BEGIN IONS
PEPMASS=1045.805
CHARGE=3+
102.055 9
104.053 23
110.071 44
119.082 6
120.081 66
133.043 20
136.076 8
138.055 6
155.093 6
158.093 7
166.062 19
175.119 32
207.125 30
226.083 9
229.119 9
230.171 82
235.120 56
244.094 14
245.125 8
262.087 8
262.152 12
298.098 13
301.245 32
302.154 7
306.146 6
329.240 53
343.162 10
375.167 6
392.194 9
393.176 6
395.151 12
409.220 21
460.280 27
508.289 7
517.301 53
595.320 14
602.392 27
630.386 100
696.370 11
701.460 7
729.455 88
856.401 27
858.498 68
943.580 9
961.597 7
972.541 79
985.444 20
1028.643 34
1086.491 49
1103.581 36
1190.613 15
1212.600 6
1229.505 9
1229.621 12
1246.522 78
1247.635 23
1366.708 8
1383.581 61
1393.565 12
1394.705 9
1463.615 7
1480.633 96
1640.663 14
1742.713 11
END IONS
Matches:
- [TMT6plex]-VMGIVENMSGFTC[Carbamidomethyl]PHC[Carbamidomethyl]TEC[Carbamidomethyl]TSVFSR (secure)
PTMs: a TMT 6/10/11-plex tag on the N-terminus, carbamidomethylation on C13, carbamidomethylation on C16 and carbamidomethylation on C19
Calculated monoisotopic mass: 3134.3955 Da
Matched intensity: 92%
Cleavages seen: 24 of 24
Source protein: Cytosolic Fe-S cluster assembly factor NUBP2 (NUBP2, Q9Y5Y2)
Protein positions: 184-208
Taxon: Homo sapiens
Precursor neutral mass: 3134.393 Da
Explained peaks: 102.055 -> immonium E, 104.053 -> immonium M, 110.071 -> immonium H, 120.081 -> immonium F, 133.043 -> immonium C(cam), 158.093 -> y1-NH3, 175.119 -> y1, 207.125 -> int(PH-CO), 226.083 -> int(EN-H2O), 229.119 -> int(VE), 230.171 -> whole tag, 235.120 -> int(PH), 244.094 -> int(EN), 245.125 -> y2-NH3, 262.087 -> int(TC[Carbamidomethyl]), 262.152 -> y2, 298.098 -> int(HC[Carbamidomethyl]), 301.245 -> a1, 302.154 -> int(MGI), 306.146 -> int(GFT), 329.240 -> b1, 343.162 -> int(VEN), 392.194 -> y3-NH3, 393.176 -> int(SGFT), 395.151 -> int(C[Carbamidomethyl]PH), 409.220 -> y3, 460.280 -> b2, 508.289 -> y4, 517.301 -> b3, 595.320 -> y5, 602.392 -> a4, 630.386 -> b4, 696.370 -> y6, 701.460 -> a5, 729.455 -> b5, 856.401 -> y7, 858.498 -> b6, 972.541 -> b7, 985.444 -> y8, 1086.491 -> y9, 1103.581 -> b8, 1190.613 -> b9, 1229.505 -> y10-NH3, 1229.621 -> b10-H2O, 1246.522 -> y10, 1247.635 -> b10, 1366.708 -> a11, 1383.581 -> y11, 1394.705 -> b11, 1463.615 -> y12-NH3, 1480.633 -> y12, 1640.663 -> y13

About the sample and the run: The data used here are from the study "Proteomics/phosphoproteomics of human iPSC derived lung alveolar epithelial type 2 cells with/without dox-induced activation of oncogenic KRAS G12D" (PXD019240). Species: Homo sapiens. Sample details: strain: iPSC line with NKX2-1 GFP and SFTPC tdTomato reporters; material: iPSC-derived alveolar epithelial type 2 cells; genotype: doxycycline-inducible KRAS G12D in AAVS1; extract: whole proteome; tmt mix: doxycycline vs vehicle. Proteins were cut into peptides with trypsin. Instrument for these spectra: Q Exactive HF-X. The software merged each recognised isotope cluster into one peak at charge 1.